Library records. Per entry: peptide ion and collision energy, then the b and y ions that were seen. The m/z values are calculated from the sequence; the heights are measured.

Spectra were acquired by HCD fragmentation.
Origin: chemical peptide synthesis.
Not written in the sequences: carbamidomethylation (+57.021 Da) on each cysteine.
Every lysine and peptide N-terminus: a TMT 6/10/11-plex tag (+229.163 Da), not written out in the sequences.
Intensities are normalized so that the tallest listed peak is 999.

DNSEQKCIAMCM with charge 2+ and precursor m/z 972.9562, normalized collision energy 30
ion at 310.089, 210 y2;
ion at 345.197, 230 b1;
ion at 441.129, 50 y3;
ion at 459.240, 70 b2;
ion at 512.167, 10 y4;
ion at 546.272, 50 b3;
ion at 580.819, 160 b6 2+;
ion at 660.835, 480 b7 2+;
ion at 675.315, 130 b4;
ion at 717.377, 649 b8 2+;
ion at 752.895, 999 b9 2+;
ion at 803.373, 70 b5;
ion at 818.415, 519 b10 2+;
ion at 898.431, 300 b11 2+;
ion at 1142.539, 40 y7;
ion at 1160.631, 40 b6;
ion at 1270.598, 40 y8;
ion at 1320.662, 20 b7;
ion at 1399.640, 20 y9;
ion at 1433.746, 20 b8;
ion at 1486.672, 20 y10;
ion at 1504.783, 30 b9;
ion at 1600.715, 40 y11

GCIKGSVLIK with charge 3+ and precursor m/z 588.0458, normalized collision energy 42
ion at 287.192, 180 b1;
ion at 376.276, 999 y1;
ion at 447.222, 450 b2;
ion at 459.286, 150 b4 2+;
ion at 487.797, 150 b5 2+;
ion at 489.360, 430 y2;
ion at 531.312, 639 b6 2+;
ion at 560.306, 210 b3;
ion at 580.847, 749 b7 2+;
ion at 601.915, 110 y7 2+;
ion at 602.444, 400 y3;
ion at 637.389, 569 b8 2+;
ion at 658.458, 80 y8 2+;
ion at 693.931, 100 b9 2+;
ion at 701.512, 110 y4;
ion at 738.473, 50 y9 2+;
ion at 788.544, 90 y5;
ion at 845.566, 280 y6;
ion at 917.564, 50 b4;
ion at 1061.618, 70 b6;
ion at 1160.686, 70 b7;
ion at 1273.770, 50 b8

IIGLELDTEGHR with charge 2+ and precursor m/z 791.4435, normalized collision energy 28
ion at 175.119, 410 y1;
ion at 312.178, 60 y2;
ion at 343.254, 809 b1;
ion at 369.199, 460 y3;
ion at 456.338, 509 b2;
ion at 498.242, 70 y4;
ion at 513.360, 100 b3;
ion at 599.290, 999 y5;
ion at 626.444, 170 b4;
ion at 704.388, 70 b11 2+;
ion at 714.317, 60 y6;
ion at 755.486, 270 b5;
ion at 827.401, 190 y7;
ion at 868.570, 80 b6;
ion at 956.443, 100 y8;
ion at 983.597, 889 b7;
ion at 1069.527, 100 y9;
ion at 1126.549, 420 y10;
ion at 1213.688, 240 b9;
ion at 1239.633, 639 y11;
ion at 1407.768, 170 b11

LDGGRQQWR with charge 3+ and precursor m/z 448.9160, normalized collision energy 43
ion at 175.119, 979 y1;
ion at 343.254, 350 b1;
ion at 361.198, 350 y2;
ion at 364.716, 260 b5 2+;
ion at 415.723, 10 y6 2+;
ion at 428.746, 100 b6 2+;
ion at 444.233, 999 y7 2+;
ion at 458.281, 829 b2;
ion at 489.257, 280 y3;
ion at 492.775, 130 b7 2+;
ion at 501.747, 90 y8 2+;
ion at 515.303, 270 b3;
ion at 572.324, 350 b4;
ion at 617.315, 320 y4;
ion at 728.425, 50 b5

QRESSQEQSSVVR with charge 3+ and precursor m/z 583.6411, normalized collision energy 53
ion at 175.119, 999 y1;
ion at 257.669, 80 b2 2+;
ion at 274.187, 160 y2;
ion at 322.190, 30 b3 2+;
ion at 358.229, 320 b1;
ion at 365.706, 50 b4 2+;
ion at 373.256, 80 y3;
ion at 409.222, 60 b5 2+;
ion at 460.288, 120 y4;
ion at 473.251, 200 b6 2+;
ion at 514.330, 20 b2;
ion at 537.773, 280 b7 2+;
ion at 547.320, 190 y5;
ion at 601.802, 180 b8 2+;
ion at 645.318, 30 b9 2+;
ion at 675.378, 120 y6;
ion at 804.421, 70 y7;
ion at 817.437, 50 b5;
ion at 932.480, 20 y8;
ion at 945.495, 30 b6;
ion at 1019.512, 30 y9;
ion at 1106.544, 20 y10

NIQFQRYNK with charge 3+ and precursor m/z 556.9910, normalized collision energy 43
ion at 344.213, 999 b1;
ion at 376.276, 739 y1;
ion at 405.245, 60 y4 2+;
ion at 457.297, 699 b2;
ion at 490.319, 470 y2;
ion at 508.796, 150 b6 2+;
ion at 542.809, 80 y6 2+;
ion at 585.356, 909 b3;
ion at 590.327, 40 b7 2+;
ion at 606.838, 130 y7 2+;
ion at 647.349, 60 b8 2+;
ion at 653.382, 500 y3;
ion at 663.380, 210 y8 2+;
ion at 732.424, 260 b4;
ion at 860.483, 140 b5

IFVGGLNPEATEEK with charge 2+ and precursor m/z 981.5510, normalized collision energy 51
ion at 343.254, 999 b1;
ion at 376.276, 160 y1;
ion at 490.323, 509 b2;
ion at 505.318, 70 y2;
ion at 589.391, 120 b3;
ion at 634.361, 30 y3;
ion at 646.413, 150 b4;
ion at 703.434, 150 b5;
ion at 735.409, 20 y4;
ion at 806.446, 10 y5;
ion at 816.518, 20 b6;
ion at 930.561, 20 b7

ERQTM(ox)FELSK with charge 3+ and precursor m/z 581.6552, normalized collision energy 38
ion at 258.161, 154 b2 2+;
ion at 322.190, 77 b3 2+;
ion at 359.213, 230 b1;
ion at 372.714, 102 b4 2+;
ion at 376.276, 384 y1;
ion at 446.231, 77 b5 2+;
ion at 463.308, 999 y2;
ion at 515.314, 77 b2;
ion at 519.766, 26 b6 2+;
ion at 576.392, 640 y3;
ion at 584.287, 77 b7 2+;
ion at 705.434, 256 y4;
ion at 744.420, 51 b4;
ion at 852.503, 128 y5;
ion at 1367.683, 26 b9

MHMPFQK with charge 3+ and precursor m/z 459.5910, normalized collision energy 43
ion at 249.638, 110 b2 2+;
ion at 315.159, 10 b3 2+;
ion at 361.211, 999 b1;
ion at 374.731, 10 y4 2+;
ion at 376.276, 450 y1;
ion at 498.270, 889 b2;
ion at 504.334, 370 y2;
ion at 629.310, 110 b3;
ion at 651.403, 210 y3;
ion at 748.456, 60 y4

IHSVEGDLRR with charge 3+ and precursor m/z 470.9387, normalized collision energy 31
ion at 166.114, 20 y2 2+;
ion at 175.119, 380 y1;
ion at 222.656, 999 y3 2+;
ion at 240.660, 130 b2 2+;
ion at 280.169, 30 y4 2+;
ion at 284.176, 210 b3 2+;
ion at 308.680, 330 y5 2+;
ion at 331.220, 20 y2;
ion at 333.710, 50 b4 2+;
ion at 343.254, 140 b1;
ion at 373.201, 30 y6 2+;
ion at 398.232, 120 b5 2+;
ion at 422.735, 30 y7 2+;
ion at 426.742, 20 b6 2+;
ion at 444.304, 50 y3;
ion at 466.251, 90 y8 2+;
ion at 480.313, 150 b2;
ion at 484.256, 60 b7 2+;
ion at 534.781, 130 y9 2+;
ion at 559.331, 10 y4;
ion at 567.345, 140 b3;
ion at 616.353, 70 y5;
ion at 618.849, 170 b9 2+;
ion at 666.414, 50 b4;
ion at 745.395, 80 y6;
ion at 795.456, 130 b5;
ion at 844.464, 20 y7;
ion at 931.496, 20 y8;
ion at 967.505, 330 b7

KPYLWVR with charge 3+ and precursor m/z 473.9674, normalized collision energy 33
ion at 175.119, 679 y1;
ion at 274.187, 30 y2;
ion at 294.218, 999 b1 2+;
ion at 342.744, 20 b2 2+;
ion at 417.237, 80 y6 2+;
ion at 424.276, 160 b3 2+;
ion at 460.267, 60 y3;
ion at 480.818, 649 b4 2+;
ion at 573.351, 100 y4;
ion at 573.857, 440 b5 2+;
ion at 587.428, 60 b1;
ion at 623.392, 170 b6 2+;
ion at 736.414, 30 y5;
ion at 833.467, 310 y6;
ion at 960.628, 20 b4

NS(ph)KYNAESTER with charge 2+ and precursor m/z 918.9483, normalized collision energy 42
ion at 175.119, 999 y1;
ion at 304.162, 160 y2;
ion at 344.213, 440 b1;
ion at 405.209, 100 y3;
ion at 492.241, 669 y4;
ion at 621.284, 60 y5;
ion at 663.846, 150 y9 2+;
ion at 692.321, 200 y6;
ion at 806.364, 130 y7;
ion at 969.427, 180 y8

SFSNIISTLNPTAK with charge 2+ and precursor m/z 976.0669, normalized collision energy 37
ion at 317.202, 255 b1;
ion at 376.276, 733 y1;
ion at 447.313, 278 y2;
ion at 464.271, 155 b2;
ion at 548.361, 55 y3;
ion at 551.303, 178 b3;
ion at 645.413, 999 y4;
ion at 665.346, 721 b4;
ion at 744.435, 11 y12 2+;
ion at 759.456, 311 y5;
ion at 778.430, 666 b5;
ion at 872.540, 144 y6;
ion at 891.514, 411 b6;
ion at 973.588, 111 y7;
ion at 978.546, 200 b7;
ion at 1060.620, 322 y8;
ion at 1079.593, 122 b8;
ion at 1173.704, 166 y9;
ion at 1192.677, 100 b9;
ion at 1286.788, 44 y10;
ion at 1306.720, 222 b10;
ion at 1400.831, 22 y11;
ion at 1487.863, 33 y12;
ion at 1504.821, 22 b12;
ion at 1575.858, 22 b13